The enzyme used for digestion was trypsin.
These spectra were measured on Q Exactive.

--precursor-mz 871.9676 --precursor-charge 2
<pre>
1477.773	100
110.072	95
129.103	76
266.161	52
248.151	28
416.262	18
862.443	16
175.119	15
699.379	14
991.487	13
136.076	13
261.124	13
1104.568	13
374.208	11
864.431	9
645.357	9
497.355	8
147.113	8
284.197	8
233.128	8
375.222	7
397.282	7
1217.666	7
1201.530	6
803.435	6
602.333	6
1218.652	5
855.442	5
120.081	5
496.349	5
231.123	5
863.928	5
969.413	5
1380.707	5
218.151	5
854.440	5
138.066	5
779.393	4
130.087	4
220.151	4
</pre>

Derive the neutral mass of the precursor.
Subtract 1.00728 from the m/z and multiply the result by 2: 1741.921 Da.

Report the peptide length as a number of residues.
14 residues.

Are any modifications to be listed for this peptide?
No modifications to list.

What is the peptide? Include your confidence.
HKPYLIEYPADQIR
Conf.: secure

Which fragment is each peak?
110.07 immonium H
136.08 immonium Y
175.12 y1
233.13 int PY-28
248.15 b2-18
261.12 int PY
266.16 b2
374.21 int PYL
416.26 y3
699.38 y6
779.39 int PYLIEY
803.44 y13^2
862.44 y7
991.49 y8
1104.57 y9
1380.71 y11
1477.77 y12

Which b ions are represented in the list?
b2.